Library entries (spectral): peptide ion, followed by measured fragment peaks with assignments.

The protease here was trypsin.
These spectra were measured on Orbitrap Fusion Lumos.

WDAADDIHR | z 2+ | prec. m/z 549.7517
110.071	3	immonium H
115.087	2	internal AA-CO
130.065	26	?
132.081	11	?
143.081	2	internal AA
158.094	2	y1-NH3+
159.091	77	immonium W
160.077	2	?
170.060	27	?
175.119	27	y1+
187.071	2	internal DA
187.086	2	?
202.086	12	?
214.097	7	?
215.080	2	?
252.145	3	?
256.108	3	?
257.092	5	?
274.118	6	a2+
285.087	45	?
295.150	5	y2-NH3+
302.114	27	b2+
310.117	4	?
312.177	14	y2+
328.128	13	?
338.113	3	?
356.124	10	?
373.148	13	b3+
399.207	4	?
399.697	2	?
425.261	33	y3+
427.160	3	?
523.260	2	y4-NH3+
540.288	32	y4+
542.189	4	?
623.273	2	?
638.289	2	y5-NH3+
655.315	41	y5+
657.214	3	?
709.332	2	y6-NH3+
726.351	53	y6+
737.348	2	?
779.383	2	y7-H2O+
780.369	5	y7-NH3+
797.389	100	y7+
877.376	2	?
879.364	2	?
894.403	4	y8-H2O+
895.394	7	y8-NH3+
907.358	2	?
912.416	90	y8+
922.397	2	?
939.385	3	?
939.395	5	?
950.395	2	?
966.436	3	?
967.418	4	?
968.384	4	?
968.397	2	?
1010.431	14	?
1035.462	2	?
1053.478	4	?
1063.453	10	?
1081.463	70	?
Confidence: 99%